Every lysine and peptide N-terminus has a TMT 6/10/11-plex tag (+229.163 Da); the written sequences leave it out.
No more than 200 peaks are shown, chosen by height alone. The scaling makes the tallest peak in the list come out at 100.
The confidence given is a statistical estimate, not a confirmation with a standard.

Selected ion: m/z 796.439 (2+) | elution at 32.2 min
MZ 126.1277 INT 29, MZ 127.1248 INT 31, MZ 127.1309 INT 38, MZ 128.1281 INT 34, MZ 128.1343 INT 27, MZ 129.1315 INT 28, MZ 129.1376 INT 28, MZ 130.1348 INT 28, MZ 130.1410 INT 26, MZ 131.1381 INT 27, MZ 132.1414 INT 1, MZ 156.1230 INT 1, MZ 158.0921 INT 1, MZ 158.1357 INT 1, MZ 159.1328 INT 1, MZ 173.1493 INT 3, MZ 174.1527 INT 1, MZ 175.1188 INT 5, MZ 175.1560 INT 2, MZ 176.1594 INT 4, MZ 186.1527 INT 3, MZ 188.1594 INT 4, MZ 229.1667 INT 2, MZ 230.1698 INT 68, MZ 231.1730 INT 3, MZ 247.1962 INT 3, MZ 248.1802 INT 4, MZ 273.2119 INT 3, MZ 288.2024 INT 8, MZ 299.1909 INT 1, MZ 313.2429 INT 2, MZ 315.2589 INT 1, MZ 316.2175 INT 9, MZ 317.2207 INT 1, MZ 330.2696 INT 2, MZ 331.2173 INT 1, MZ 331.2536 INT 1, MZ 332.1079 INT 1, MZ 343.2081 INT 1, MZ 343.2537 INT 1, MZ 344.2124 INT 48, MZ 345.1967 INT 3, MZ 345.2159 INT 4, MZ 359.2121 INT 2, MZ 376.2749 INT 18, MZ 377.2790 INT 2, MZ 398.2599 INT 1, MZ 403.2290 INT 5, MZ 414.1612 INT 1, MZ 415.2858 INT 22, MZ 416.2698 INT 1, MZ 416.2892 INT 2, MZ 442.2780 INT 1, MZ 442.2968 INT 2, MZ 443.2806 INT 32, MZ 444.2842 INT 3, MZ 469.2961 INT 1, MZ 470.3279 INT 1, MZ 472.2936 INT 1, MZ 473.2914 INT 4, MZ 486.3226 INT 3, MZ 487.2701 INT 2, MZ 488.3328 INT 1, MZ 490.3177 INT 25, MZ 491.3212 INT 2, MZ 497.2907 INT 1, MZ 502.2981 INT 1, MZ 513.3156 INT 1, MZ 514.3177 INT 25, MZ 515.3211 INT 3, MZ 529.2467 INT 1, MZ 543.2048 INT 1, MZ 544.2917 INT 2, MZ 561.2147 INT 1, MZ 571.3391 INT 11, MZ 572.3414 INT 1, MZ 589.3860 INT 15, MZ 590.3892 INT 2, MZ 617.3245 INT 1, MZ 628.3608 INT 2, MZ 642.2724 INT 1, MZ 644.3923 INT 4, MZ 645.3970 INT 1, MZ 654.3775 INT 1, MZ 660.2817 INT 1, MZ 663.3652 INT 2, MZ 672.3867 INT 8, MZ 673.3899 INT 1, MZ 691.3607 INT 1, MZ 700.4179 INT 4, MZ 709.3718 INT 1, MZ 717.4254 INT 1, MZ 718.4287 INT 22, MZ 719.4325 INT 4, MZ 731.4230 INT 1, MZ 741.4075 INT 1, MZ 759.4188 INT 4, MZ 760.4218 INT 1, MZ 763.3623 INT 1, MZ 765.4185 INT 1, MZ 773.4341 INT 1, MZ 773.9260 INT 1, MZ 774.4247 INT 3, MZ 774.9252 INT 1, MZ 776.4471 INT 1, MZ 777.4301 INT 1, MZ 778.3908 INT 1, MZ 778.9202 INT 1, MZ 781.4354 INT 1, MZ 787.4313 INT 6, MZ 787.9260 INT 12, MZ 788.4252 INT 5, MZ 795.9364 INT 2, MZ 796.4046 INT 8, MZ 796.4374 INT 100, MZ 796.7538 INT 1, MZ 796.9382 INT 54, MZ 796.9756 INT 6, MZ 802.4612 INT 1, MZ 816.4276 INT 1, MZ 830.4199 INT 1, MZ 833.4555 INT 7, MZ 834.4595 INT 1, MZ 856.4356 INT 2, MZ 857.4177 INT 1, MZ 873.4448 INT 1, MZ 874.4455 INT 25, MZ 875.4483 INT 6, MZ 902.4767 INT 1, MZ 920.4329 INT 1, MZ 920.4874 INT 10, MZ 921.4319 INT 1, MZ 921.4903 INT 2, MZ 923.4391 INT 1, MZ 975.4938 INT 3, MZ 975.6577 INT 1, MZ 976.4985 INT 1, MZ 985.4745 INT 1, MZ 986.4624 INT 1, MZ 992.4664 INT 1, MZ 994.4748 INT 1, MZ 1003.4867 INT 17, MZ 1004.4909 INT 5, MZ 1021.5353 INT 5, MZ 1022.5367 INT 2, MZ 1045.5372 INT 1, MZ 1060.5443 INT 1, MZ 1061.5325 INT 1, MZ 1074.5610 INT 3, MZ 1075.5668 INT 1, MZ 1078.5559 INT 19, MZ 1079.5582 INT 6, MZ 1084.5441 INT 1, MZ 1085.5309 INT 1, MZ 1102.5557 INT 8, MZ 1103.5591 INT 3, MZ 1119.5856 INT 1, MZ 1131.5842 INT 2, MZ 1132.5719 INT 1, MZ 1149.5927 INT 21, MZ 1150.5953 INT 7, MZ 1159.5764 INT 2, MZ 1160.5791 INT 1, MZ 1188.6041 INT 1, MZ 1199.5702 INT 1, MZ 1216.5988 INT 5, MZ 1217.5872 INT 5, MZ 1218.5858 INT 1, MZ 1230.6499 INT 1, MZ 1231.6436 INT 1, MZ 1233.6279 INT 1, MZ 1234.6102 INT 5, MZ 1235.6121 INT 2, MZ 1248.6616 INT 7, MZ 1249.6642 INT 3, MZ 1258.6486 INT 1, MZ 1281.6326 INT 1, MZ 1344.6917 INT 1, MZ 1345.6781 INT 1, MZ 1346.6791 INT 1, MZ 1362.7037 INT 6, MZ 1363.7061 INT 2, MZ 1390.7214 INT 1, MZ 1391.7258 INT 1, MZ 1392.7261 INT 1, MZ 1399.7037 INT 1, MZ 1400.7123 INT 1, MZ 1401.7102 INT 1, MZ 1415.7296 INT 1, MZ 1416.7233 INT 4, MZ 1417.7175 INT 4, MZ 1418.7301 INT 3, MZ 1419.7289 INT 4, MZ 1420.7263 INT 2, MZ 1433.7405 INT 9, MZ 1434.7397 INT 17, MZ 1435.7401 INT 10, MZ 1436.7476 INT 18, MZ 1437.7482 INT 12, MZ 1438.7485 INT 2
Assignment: NVAGTSDEVNK, very strong, 99%
Modifications: only the fixed ones | Calculated monoisotopic mass: 1590.8619 Da | Share of listed intensity explained: 81% | Cleavages seen: 10 of 10 | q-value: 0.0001 | Source protein: RE36975p (PMP34, Q8IGS6) | Protein positions: 141-151 | Stretches of unproven order: none
Interpreted peaks:
126.13,reporter ion
127.12,reporter ion
127.13,reporter ion
128.13,reporter ion
128.13,reporter ion
129.13,reporter ion
129.14,reporter ion
130.13,reporter ion
130.14,reporter ion
131.14,reporter ion
132.14,reporter ion iso1
230.17,whole tag
231.17,whole tag iso1
316.22,a1
317.22,a1 iso1
332.11,int. SDE
344.21,b1
345.22,b1 iso1
376.27,y1
377.28,y1 iso1
415.29,a2
416.29,a2 iso1
443.28,b2
444.28,b2 iso1
473.29,y2-NH3
486.32,a3
490.32,y2
491.32,y2 iso1
497.29,b3-NH3
514.32,b3
515.32,b3 iso1
571.34,b4
572.34,b4 iso1
589.39,y3
590.39,y3 iso1
644.39,a5
645.40,a5 iso1
654.38,b5-H2O
672.39,b5
673.39,b5 iso1
700.42,y4-H2O
718.43,y4
719.43,y4 iso1
731.42,a6
741.41,b6-H2O
759.42,b6
760.42,b6 iso1
787.43,precursor-H2O²⁺
787.93,precursor-NH3²⁺
788.43,precursor-NH3²⁺ iso1
796.44,precursor²⁺
796.94,precursor²⁺ iso1
816.43,y5-NH3
833.46,y5
834.46,y5 iso1
856.44,b7-H2O
857.42,b7-NH3
874.45,b7
875.45,b7 iso1
902.48,y6-H2O
920.49,y6
921.49,y6 iso1
975.49,a8
976.50,a8 iso1
985.47,b8-H2O
986.46,b8-NH3
1003.49,b8
1004.49,b8 iso1
1021.54,y7
1022.54,y7 iso1
1060.54,y8-H2O
1061.53,y8-NH3
1074.56,a9
1075.57,a9 iso1
1078.56,y8
1079.56,y8 iso1
1084.54,b9-H2O
1085.53,b9-NH3
1102.56,b9
1103.56,b9 iso1
1131.58,y9-H2O
1132.57,y9-NH3
1149.59,y9
1150.60,y9 iso1
1188.60,a10
1199.57,b10-NH3
1216.60,b10
1230.65,y10-H2O
1231.64,y10-H2O iso1
1248.66,y10
1249.66,y10 iso1

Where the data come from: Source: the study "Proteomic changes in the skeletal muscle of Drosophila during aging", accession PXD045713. The origin of the sample is Drosophila melanogaster. Sample details: run type: fraction series; strain: w1118; material: thorax (skeletal muscle), male; mixed conditions: age 1 week and 8 weeks; fraction: 6. Protein cleavage by trypsin. The spectra come from Orbitrap Fusion, and fragmentation was by HCD.